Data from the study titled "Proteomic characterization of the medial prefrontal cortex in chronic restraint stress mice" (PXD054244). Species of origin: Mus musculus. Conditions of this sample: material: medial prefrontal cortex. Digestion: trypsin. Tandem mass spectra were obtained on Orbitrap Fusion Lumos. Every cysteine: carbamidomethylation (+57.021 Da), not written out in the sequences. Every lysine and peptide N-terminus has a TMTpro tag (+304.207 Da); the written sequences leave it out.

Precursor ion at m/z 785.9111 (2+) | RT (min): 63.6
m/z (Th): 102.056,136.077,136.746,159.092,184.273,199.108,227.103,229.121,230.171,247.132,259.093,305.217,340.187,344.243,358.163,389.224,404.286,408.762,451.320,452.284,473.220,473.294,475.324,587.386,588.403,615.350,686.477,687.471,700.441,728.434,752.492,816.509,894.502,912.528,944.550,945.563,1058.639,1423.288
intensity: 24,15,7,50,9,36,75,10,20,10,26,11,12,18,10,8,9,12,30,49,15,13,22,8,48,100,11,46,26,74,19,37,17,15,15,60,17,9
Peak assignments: immonium E at 102.056 | immonium Y at 136.077 | immonium W at 159.092 | y2-H2O at 229.121 | y2 at 247.132 | whole tag at 305.217 | int(PEL) at 340.187 | y3-H2O at 358.163 | b1 at 452.284 | y4 at 473.220 | b2 at 615.350 | a3 at 700.441 | b3 at 728.434 | b5-H2O at 894.502 | b5 at 912.528
Peptide: FYIPSWPELD
Estimated probability: 99%
Other candidates: none found
Modified residues: only the fixed ones | Monoisotopic mass: 1569.8040 Da | Precursor mass error: +2.3 ppm | Matched intensity: 44% | Measured neutral mass: 1569.808 Da